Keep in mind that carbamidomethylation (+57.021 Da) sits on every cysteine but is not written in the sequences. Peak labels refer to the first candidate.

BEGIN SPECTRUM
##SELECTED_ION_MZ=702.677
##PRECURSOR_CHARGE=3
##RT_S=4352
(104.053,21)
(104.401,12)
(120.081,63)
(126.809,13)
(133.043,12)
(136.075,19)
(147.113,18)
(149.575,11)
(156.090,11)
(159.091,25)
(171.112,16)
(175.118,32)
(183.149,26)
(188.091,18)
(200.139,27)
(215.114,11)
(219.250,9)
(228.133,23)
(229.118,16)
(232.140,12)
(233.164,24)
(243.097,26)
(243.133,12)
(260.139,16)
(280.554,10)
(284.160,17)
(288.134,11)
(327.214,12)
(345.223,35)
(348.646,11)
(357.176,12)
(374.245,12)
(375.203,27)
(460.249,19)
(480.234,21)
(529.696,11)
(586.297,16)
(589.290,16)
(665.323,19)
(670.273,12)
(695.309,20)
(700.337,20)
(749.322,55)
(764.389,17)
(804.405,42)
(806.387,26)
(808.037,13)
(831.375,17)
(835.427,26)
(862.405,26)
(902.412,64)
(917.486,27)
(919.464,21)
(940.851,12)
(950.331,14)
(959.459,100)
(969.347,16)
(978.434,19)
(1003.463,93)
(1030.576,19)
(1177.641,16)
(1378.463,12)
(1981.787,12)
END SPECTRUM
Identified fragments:
  104.05 imm M
  133.04 imm C(cam)
  175.12 y1
  215.11 y2-NH3
  232.14 y2
  284.16 b3-H2O
  327.21 y3-H2O
  345.22 y3
  357.18 internal QLD
  460.25 y4
  480.23 y8++
  589.29 y5
  749.32 y6
  862.41 y7
  959.46 y8
Rank 1: TSILMQLDGSTPICEDIGR, 90%
Modifications: only the fixed ones
Molecular formula: C87H148N24O32S2
Calculated mass: 2105.0133 Da
Share of listed intensity explained: 28%
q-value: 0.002
Source protein: Mitochondrial-processing peptidase subunit beta (LOC116305449, A0A6P8IZ41)

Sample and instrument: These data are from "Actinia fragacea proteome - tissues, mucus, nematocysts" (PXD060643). Organism(s): Actinia fragacea. Conditions of this sample: material: nematocysts; extract: SDT buffer protein extract, trypsin digest. The enzyme used for digestion was trypsin. These spectra were measured on Q Exactive HF.